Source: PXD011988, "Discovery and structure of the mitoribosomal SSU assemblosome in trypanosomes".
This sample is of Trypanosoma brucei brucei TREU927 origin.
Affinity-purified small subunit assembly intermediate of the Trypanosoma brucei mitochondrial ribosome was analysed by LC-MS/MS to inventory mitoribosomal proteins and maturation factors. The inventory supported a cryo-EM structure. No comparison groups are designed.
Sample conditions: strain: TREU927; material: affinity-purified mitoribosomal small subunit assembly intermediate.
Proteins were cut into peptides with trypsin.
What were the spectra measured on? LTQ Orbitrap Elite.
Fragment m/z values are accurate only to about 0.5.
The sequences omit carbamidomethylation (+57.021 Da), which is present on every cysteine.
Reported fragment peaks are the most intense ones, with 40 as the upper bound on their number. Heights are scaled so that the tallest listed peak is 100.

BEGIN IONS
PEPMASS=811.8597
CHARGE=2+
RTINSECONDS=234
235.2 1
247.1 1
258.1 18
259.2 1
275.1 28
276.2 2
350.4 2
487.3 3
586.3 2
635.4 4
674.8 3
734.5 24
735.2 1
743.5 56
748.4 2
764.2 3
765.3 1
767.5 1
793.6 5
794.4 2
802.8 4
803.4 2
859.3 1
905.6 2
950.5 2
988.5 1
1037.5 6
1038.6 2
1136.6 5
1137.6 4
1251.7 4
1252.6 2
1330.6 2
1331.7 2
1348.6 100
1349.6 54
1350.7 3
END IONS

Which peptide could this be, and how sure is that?
HHPDVSGEEGTGASSR - very high

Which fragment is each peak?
{"258.1": "b2-NH3", "275.1": "b2", "487.3": "b4", "586.3": "b5", "635.4": "y7", "674.8": "y14++", "734.5": "y15-H2O++", "743.5": "y15++", "988.5": "b9", "1037.5": "y11", "1038.6": "y11 isotope", "1136.6": "y12", "1137.6": "y12 isotope", "1251.7": "y13", "1252.6": "y13 isotope", "1330.6": "y14-H2O", "1348.6": "y14", "1349.6": "y14 isotope"}